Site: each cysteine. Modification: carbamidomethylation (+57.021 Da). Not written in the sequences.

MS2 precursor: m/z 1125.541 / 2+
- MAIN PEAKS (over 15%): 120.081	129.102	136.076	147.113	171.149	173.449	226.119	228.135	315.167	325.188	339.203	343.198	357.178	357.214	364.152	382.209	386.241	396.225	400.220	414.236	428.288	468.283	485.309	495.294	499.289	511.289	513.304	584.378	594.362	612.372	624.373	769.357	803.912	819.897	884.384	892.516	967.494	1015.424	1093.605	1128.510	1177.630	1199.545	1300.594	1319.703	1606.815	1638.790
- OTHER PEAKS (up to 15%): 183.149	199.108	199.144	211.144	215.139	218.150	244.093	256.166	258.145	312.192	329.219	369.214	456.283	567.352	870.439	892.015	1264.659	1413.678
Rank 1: FTDFTGFDPEPQTNVFLFK
Certainty: favoured, 65%
Other contenders: none of these (outside chance, 35%)
Neutral mass: 2249.067 Da
Peak identities:
imm F: 120.081
y1-H2O: 129.102
y1: 147.113
b3: 364.152
y15²⁺: 870.439
y9: 1093.605
y11: 1319.703

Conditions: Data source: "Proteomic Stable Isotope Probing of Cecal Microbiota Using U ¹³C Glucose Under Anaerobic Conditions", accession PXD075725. Recorded for this sample: organism: mouse cecal microbiota; treatment: 100% U-13C glucose labelling; medium: deoxygenated M9 medium with 0.3 g/L sodium thioglycolate; setting: anaerobic incubation. The peptides come from proteins digested with trypsin. Instrument = Orbitrap Fusion Lumos; fragmentation = HCD.